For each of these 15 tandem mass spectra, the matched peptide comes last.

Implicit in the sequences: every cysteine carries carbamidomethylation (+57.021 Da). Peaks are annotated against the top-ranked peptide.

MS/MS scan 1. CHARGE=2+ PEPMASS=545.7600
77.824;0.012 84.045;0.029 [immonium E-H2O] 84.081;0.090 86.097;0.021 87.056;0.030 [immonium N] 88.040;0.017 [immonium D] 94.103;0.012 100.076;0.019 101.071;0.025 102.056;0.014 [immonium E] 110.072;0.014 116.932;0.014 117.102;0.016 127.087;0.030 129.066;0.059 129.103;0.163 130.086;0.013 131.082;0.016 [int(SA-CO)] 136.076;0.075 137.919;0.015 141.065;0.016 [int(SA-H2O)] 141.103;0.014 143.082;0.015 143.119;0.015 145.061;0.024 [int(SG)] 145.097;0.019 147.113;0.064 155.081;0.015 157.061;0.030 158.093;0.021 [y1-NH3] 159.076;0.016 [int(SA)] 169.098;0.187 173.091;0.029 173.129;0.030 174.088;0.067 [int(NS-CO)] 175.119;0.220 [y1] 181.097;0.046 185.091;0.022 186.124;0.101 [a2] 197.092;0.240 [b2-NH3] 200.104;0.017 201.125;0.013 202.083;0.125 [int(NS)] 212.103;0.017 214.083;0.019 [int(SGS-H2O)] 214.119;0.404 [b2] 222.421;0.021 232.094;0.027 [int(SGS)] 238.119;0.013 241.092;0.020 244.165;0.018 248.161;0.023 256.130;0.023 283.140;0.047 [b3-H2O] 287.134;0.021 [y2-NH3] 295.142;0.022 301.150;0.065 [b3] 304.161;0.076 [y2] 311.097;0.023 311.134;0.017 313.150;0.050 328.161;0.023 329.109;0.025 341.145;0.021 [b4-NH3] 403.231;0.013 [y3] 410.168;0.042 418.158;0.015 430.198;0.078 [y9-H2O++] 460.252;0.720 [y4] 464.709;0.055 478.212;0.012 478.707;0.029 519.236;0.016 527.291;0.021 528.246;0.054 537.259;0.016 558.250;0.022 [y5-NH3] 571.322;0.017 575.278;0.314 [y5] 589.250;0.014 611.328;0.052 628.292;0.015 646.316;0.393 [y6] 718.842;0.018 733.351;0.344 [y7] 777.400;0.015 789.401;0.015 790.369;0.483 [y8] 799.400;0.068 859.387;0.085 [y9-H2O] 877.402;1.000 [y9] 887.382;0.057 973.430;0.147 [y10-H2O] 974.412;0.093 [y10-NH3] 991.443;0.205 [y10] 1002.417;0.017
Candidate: VNSGSADGVER
P(correct): 0.99
Theoretical neutral mass: 1089.5051 Da

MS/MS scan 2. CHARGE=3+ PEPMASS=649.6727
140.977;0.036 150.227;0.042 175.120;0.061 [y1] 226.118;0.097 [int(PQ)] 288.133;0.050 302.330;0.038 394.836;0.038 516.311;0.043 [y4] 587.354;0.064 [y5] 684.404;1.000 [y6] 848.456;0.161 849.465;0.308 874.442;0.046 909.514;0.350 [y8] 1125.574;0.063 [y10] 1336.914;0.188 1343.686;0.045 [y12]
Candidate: GQGTFIAFDTPQPAELVR
P(correct): 0.90
Theoretical neutral mass: 1945.9898 Da

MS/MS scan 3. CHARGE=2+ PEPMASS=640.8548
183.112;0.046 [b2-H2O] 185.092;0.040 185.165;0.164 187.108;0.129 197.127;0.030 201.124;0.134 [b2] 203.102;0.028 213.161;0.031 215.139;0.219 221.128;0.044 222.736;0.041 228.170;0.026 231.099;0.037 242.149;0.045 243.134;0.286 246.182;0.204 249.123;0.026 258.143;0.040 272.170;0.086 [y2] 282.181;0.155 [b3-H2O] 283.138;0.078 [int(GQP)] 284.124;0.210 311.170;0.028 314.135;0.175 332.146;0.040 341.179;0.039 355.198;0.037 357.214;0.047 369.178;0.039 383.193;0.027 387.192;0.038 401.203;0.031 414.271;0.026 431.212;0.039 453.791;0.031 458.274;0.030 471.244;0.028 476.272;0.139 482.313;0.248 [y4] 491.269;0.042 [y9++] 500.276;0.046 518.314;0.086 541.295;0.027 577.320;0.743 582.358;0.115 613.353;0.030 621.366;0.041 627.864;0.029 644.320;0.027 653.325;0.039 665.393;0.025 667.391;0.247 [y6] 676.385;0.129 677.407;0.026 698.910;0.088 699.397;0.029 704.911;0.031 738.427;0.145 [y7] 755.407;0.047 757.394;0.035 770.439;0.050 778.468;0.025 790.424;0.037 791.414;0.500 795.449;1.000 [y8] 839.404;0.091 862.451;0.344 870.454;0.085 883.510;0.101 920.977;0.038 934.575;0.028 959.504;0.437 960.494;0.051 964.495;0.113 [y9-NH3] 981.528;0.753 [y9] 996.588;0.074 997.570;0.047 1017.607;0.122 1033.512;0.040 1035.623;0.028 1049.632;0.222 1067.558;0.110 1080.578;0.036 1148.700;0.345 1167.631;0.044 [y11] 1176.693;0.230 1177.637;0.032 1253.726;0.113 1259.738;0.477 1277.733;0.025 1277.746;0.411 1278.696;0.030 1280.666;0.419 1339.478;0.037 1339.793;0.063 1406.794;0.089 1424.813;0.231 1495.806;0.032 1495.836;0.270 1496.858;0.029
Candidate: LSVWGAGQPLPR
P(correct): 0.90
Theoretical neutral mass: 1279.7037 Da

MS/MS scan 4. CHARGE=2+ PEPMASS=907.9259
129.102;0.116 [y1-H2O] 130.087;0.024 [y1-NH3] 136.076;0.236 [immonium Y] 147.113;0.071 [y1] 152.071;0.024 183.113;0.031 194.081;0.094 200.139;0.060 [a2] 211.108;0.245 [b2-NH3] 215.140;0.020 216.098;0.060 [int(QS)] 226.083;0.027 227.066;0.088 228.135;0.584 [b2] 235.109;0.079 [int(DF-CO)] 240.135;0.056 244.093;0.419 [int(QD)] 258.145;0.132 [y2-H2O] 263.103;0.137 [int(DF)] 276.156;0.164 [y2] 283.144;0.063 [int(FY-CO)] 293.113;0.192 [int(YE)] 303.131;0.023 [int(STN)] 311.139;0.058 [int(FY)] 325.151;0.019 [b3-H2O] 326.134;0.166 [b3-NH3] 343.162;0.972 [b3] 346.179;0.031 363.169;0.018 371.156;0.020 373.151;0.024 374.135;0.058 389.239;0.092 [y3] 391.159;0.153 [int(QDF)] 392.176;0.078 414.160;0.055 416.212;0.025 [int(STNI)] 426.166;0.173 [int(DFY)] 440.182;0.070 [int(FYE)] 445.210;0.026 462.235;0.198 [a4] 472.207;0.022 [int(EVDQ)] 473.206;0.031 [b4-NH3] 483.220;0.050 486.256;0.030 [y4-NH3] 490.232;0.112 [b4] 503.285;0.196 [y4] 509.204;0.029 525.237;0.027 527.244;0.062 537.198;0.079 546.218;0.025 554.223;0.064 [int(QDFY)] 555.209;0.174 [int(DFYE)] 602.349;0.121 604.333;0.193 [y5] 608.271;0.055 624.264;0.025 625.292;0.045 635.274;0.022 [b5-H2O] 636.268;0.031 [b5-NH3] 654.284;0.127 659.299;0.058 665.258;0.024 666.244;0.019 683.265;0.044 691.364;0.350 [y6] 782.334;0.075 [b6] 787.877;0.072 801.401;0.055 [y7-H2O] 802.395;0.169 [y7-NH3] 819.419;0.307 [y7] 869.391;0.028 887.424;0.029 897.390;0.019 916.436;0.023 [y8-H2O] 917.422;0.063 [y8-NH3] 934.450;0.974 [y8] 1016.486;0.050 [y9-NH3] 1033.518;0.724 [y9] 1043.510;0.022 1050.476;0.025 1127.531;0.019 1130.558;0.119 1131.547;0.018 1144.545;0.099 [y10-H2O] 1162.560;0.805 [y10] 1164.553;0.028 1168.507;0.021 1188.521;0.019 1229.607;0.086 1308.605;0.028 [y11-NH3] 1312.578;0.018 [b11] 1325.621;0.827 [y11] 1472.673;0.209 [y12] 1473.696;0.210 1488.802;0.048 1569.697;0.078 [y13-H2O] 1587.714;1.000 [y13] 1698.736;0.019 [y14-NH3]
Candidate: VQDFYEVDQSTNIEK
P(correct): 0.99
Theoretical neutral mass: 1813.8370 Da

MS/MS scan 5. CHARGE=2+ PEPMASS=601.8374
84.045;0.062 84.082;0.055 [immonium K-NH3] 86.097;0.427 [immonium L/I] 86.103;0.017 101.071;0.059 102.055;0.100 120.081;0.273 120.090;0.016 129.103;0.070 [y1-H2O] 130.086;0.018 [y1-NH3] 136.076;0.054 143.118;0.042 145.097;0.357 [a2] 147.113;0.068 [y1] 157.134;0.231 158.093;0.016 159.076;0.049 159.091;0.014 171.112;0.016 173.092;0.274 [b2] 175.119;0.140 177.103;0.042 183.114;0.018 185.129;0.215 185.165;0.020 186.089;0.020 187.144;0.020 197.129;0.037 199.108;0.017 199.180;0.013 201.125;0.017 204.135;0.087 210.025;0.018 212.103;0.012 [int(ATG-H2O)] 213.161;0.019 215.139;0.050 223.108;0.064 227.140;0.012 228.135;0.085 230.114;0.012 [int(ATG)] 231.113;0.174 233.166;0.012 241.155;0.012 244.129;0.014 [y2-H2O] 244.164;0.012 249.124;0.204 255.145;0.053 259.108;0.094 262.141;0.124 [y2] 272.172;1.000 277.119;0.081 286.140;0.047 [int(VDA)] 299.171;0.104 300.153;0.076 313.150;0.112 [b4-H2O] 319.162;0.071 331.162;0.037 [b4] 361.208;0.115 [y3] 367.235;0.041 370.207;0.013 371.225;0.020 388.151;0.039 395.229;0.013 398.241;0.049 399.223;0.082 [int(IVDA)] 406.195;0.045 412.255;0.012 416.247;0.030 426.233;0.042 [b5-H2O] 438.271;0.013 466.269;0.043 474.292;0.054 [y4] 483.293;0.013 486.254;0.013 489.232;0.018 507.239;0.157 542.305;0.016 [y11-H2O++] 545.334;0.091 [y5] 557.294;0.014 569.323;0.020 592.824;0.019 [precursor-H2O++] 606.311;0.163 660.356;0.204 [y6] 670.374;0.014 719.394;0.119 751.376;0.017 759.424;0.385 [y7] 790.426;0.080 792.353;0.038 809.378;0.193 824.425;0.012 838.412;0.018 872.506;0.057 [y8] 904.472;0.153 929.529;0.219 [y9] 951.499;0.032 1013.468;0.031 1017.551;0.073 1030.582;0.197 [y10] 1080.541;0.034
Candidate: TATGIVDALVDK
P(correct): 0.99
Theoretical neutral mass: 1201.6554 Da

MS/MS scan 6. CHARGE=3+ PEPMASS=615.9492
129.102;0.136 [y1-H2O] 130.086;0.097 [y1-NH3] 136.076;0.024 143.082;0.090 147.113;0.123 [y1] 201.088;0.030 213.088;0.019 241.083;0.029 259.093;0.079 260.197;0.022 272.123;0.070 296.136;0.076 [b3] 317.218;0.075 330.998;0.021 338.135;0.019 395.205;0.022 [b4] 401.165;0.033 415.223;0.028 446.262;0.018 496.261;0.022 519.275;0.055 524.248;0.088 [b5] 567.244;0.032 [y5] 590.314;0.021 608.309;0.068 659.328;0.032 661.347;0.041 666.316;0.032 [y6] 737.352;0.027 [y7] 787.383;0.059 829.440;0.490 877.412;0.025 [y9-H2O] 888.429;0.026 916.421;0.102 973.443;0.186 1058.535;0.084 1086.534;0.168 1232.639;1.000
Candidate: SAHVEPDNTGTAVSM(+15.99)ADK
P(correct): 0.90
Theoretical neutral mass: 1844.8211 Da

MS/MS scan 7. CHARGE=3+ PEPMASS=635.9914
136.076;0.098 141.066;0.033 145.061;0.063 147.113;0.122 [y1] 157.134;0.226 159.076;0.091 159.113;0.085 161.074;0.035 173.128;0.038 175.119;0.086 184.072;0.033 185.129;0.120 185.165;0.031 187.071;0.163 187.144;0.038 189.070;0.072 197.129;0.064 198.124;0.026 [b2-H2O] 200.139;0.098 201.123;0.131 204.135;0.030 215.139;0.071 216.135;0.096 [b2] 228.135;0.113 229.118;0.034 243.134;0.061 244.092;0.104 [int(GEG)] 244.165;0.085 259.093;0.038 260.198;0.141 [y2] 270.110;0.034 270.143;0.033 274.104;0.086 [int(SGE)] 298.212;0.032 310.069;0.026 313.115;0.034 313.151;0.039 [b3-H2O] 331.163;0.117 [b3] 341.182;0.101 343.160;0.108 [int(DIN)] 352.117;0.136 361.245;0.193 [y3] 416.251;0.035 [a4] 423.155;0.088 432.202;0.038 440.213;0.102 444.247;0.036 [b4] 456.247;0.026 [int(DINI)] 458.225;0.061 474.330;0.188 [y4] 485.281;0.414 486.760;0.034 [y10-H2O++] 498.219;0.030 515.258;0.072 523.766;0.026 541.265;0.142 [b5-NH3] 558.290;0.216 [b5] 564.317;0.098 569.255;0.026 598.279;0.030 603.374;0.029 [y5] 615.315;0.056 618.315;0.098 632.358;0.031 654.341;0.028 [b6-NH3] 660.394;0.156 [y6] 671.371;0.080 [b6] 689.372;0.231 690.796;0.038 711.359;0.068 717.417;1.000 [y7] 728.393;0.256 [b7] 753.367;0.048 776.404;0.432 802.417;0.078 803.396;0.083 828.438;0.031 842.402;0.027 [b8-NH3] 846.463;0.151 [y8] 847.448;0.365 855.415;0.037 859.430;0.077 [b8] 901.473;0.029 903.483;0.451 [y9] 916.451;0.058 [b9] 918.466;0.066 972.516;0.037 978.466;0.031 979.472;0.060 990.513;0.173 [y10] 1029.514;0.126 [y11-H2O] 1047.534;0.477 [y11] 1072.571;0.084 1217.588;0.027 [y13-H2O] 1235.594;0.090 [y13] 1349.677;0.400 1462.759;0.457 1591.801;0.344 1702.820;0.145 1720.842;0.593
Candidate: SKDINIGMGSGEGGELTLK
P(correct): 0.99
Theoretical neutral mass: 1904.9513 Da

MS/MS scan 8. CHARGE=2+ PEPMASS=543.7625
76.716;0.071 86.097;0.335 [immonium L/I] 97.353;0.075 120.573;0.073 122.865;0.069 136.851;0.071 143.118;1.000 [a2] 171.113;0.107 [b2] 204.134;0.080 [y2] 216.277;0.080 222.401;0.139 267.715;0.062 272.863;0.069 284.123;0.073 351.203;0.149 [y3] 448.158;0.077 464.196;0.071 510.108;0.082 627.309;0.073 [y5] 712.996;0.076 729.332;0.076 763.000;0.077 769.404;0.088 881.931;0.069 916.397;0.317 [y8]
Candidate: GISSDEFFGK
P(correct): 0.90
Theoretical neutral mass: 1085.5029 Da

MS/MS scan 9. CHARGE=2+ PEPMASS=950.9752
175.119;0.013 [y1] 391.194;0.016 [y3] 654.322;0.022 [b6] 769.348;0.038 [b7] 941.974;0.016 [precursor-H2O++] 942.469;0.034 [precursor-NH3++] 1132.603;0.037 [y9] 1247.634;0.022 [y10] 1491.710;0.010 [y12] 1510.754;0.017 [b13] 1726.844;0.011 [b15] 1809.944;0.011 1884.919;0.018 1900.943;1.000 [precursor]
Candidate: GPVREDDILCLLESER
P(correct): 0.90
Theoretical neutral mass: 1899.9360 Da

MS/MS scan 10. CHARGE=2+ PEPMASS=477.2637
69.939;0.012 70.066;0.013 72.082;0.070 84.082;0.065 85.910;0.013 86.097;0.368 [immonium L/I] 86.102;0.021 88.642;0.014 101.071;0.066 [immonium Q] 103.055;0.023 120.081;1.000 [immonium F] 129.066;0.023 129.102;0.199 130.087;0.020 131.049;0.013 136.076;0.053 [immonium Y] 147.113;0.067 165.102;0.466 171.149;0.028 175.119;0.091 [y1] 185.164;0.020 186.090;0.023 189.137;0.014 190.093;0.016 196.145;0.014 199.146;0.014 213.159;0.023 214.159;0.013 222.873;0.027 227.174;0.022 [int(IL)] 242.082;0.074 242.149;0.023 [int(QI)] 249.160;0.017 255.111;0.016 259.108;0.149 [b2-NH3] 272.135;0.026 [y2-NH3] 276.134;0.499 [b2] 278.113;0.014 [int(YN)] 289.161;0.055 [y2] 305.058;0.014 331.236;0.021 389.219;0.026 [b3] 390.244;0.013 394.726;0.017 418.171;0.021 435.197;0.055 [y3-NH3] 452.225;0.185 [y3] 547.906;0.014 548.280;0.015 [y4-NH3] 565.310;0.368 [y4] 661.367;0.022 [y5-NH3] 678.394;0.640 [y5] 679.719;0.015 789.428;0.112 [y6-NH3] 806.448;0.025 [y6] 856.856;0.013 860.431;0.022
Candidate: FQILYNR
P(correct): 0.99
Theoretical neutral mass: 952.5131 Da

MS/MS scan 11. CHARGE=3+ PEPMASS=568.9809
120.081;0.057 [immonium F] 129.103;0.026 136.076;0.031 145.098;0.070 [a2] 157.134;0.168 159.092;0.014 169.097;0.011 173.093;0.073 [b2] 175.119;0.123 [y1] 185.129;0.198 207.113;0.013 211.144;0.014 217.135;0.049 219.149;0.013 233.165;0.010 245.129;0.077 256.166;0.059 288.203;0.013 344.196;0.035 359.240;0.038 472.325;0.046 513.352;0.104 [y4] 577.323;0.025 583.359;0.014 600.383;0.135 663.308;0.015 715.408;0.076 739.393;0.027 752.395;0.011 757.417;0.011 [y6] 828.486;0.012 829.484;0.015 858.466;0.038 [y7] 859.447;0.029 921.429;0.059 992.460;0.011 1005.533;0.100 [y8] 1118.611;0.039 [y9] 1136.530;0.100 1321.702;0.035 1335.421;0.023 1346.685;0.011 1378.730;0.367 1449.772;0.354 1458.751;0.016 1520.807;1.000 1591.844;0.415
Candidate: TAAPFVIFTEDPLKR
P(correct): 0.90
Theoretical neutral mass: 1703.9247 Da

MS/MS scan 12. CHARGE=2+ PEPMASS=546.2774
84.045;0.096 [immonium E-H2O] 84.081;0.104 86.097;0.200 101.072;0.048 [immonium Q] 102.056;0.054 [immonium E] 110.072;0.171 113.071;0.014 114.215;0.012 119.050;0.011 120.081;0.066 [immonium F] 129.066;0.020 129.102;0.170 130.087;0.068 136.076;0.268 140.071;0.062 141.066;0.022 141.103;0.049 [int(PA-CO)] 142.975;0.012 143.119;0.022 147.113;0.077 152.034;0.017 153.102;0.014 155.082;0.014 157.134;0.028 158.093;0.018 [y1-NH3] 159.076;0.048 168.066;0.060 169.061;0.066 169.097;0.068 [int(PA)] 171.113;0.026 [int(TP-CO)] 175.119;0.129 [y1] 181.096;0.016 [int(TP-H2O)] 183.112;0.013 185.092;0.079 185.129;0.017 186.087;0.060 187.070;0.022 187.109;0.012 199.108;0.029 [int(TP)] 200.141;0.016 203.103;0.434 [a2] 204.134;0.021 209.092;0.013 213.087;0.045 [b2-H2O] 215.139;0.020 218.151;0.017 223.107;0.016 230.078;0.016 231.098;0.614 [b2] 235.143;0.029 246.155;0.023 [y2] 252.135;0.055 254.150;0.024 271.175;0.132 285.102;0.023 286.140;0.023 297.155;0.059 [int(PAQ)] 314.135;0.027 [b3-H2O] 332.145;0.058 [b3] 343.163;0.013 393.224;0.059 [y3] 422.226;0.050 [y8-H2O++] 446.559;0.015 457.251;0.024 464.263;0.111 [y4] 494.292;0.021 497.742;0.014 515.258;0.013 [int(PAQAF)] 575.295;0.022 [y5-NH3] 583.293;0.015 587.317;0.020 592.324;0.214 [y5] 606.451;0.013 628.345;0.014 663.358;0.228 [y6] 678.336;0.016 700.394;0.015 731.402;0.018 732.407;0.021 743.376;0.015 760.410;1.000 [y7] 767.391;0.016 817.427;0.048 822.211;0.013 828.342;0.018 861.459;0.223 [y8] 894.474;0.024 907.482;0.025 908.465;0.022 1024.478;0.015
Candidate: TETPAQAFAR
P(correct): 0.99
Theoretical neutral mass: 1090.5407 Da

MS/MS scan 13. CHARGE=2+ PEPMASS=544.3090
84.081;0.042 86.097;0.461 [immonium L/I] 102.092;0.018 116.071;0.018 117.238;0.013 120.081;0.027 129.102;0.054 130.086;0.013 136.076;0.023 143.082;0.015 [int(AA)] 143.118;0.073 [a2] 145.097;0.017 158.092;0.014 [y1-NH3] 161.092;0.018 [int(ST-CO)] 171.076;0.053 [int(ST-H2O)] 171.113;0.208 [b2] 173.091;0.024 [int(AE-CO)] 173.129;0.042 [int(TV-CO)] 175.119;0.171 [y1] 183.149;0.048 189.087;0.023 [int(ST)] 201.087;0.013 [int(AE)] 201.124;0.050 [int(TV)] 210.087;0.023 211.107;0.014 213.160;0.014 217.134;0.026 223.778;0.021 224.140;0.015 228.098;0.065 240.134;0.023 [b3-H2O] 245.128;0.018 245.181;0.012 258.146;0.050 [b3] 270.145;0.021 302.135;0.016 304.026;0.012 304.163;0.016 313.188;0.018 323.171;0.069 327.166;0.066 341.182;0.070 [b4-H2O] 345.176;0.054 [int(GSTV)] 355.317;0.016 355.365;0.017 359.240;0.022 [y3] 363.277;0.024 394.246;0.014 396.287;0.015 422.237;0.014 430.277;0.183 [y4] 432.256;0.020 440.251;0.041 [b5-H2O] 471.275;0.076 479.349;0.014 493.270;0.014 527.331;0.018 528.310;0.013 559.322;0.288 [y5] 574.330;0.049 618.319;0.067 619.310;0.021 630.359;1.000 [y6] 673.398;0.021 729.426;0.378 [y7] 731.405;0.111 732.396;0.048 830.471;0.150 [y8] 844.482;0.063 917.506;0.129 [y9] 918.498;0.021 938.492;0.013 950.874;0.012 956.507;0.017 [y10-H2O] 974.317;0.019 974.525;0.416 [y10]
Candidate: IGSTVAEAAIR
P(correct): 0.99
Theoretical neutral mass: 1086.6033 Da

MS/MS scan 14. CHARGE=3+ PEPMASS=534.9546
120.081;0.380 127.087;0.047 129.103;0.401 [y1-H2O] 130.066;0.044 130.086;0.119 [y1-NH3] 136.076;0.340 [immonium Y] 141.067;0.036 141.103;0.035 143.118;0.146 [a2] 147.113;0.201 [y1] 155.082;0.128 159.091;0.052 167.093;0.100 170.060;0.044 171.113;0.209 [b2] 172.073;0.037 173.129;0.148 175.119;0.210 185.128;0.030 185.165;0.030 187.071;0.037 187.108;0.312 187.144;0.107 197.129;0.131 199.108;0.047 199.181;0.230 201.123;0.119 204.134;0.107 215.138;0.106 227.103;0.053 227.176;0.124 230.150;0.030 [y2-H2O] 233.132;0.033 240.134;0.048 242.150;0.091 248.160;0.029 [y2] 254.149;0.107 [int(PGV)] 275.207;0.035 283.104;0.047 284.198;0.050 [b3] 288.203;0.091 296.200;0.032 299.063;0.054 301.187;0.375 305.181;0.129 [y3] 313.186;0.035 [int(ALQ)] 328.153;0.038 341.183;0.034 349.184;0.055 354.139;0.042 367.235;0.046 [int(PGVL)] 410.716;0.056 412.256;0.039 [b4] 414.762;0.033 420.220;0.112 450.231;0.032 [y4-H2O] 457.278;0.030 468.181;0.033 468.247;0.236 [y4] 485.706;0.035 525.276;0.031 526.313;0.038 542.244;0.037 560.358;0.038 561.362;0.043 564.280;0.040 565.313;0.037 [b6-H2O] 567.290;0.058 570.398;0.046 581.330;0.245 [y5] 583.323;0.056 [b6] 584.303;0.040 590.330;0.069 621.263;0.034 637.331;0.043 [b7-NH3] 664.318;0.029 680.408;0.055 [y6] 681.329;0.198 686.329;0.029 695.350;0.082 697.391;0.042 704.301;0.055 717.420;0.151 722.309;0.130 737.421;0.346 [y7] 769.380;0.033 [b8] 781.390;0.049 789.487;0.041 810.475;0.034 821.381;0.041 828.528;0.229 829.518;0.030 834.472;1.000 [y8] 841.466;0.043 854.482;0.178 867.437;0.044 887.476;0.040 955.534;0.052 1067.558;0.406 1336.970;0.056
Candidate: VALQGNADPGVLYGTK
P(correct): 0.99
Theoretical neutral mass: 1601.8413 Da

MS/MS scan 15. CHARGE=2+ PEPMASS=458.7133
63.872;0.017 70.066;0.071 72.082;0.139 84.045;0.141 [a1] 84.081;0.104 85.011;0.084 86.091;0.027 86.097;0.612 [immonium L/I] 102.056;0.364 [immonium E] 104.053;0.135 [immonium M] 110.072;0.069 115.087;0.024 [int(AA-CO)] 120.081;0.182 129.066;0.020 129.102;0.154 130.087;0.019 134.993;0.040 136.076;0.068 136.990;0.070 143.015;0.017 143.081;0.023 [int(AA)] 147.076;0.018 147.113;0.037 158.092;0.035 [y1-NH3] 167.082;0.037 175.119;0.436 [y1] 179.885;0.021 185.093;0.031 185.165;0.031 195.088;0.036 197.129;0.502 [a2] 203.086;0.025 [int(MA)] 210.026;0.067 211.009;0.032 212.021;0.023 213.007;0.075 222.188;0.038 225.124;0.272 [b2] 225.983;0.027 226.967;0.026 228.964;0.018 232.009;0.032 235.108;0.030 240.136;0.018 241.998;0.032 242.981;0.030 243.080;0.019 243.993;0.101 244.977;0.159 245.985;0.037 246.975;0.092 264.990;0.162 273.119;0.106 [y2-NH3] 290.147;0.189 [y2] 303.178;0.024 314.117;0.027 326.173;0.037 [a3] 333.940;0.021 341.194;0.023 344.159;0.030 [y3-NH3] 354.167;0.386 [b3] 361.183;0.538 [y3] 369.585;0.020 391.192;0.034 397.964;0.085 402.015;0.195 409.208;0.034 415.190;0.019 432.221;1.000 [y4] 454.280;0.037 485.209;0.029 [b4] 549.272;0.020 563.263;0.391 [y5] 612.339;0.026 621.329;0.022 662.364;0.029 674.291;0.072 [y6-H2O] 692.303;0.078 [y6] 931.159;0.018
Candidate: (-17.03)-QLEMAADR
P(correct): 0.99
Theoretical neutral mass: 915.4120 Da

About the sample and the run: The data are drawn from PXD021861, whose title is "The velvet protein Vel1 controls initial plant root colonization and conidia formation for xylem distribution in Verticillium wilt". Organism: Verticillium dahliae JR2. The proteins had been digested by trypsin. Acquired on Q Exactive HF. These are deconvoluted peaks, so an ion of higher charge, the precursor included, can appear at its 1+ m/z.